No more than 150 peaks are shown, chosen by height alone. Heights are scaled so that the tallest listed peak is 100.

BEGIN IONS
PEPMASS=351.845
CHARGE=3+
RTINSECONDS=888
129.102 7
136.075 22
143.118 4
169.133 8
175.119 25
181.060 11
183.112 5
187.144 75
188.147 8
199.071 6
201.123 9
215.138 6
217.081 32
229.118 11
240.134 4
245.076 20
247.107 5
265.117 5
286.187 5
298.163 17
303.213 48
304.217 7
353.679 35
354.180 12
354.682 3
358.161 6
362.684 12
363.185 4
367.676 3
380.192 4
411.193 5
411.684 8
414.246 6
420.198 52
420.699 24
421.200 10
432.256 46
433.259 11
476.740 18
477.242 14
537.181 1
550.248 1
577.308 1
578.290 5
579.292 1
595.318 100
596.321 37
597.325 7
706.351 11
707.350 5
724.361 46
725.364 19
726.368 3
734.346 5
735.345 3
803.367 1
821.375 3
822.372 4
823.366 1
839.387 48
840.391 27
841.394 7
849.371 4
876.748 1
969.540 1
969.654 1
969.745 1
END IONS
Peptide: TLDEYEKR
How sure: 99%
Also possible: nothing close
Chemical formula: C45H72N12O17
Theoretical neutral mass: 1052.5138 Da
Intensity explained: 91%
Bond coverage: 7 of 7
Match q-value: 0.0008
Protein match: Elongation factor 1-alpha (SS50377_16931, V6LHU9)
Residues: 38-45
Taxon: Spironucleus salmonicida
Neutral mass: 1052.513 Da
Labelled peaks:
* 136.075 = imm(Y)
* 175.119 = y1
* 187.144 = a2
* 188.147 = a2 iso1
* 201.123 = internal-LD-CO
* 215.138 = b2
* 217.081 = internal-DE-CO
* 229.118 = internal-LD
* 245.076 = internal-DE
* 286.187 = y2-NH3
* 298.163 = y4^2
* 303.213 = y2
* 304.217 = y2 iso1
* 353.679 = y5-H2O^2
* 354.180 = y5-H2O^2 iso1
* 354.682 = y5-H2O^2 iso2
* 358.161 = internal-LDE
* 362.684 = y5^2
* 363.185 = y5^2 iso1
* 411.193 = y6-H2O^2
* 411.684 = y6-NH3^2
* 414.246 = y3-H2O
* 420.198 = y6^2
* 420.699 = y6^2 iso1
* 421.200 = y6^2 iso2
* 432.256 = y3
* 433.259 = y3 iso1
* 476.740 = y7^2
* 477.242 = y7^2 iso1
* 537.181 = internal-DEYE
* 550.248 = internal-EYEK
* 577.308 = y4-H2O
* 578.290 = y4-NH3
* 579.292 = y4-NH3 iso1
* 595.318 = y4
* 596.321 = y4 iso1
* 597.325 = y4 iso2
* 706.351 = y5-H2O
* 707.350 = y5-H2O iso1
* 724.361 = y5
* 725.364 = y5 iso1
* 726.368 = y5 iso2
* 821.375 = y6-H2O
* 839.387 = y6
* 840.391 = y6 iso1
* 841.394 = y6 iso2

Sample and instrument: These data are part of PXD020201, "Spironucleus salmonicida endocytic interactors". Taxon: Spironucleus salmonicida. Native anti-HA co-immunoprecipitation from wild-type and HA-CHC transgenic S. salmonicida trophozoites without cross-linking; SDS-PAGE, Instant blue staining, in-gel trypsin digestion; label-free LC-MS/MS on Orbitrap Fusion Lumos; Scaffold spectral-count filtering. Conditions of this sample: extract: native anti-HA co-immunoprecipitation eluate. The protein sample was treated with trypsin for digestion. Which instrument? Orbitrap Fusion Lumos.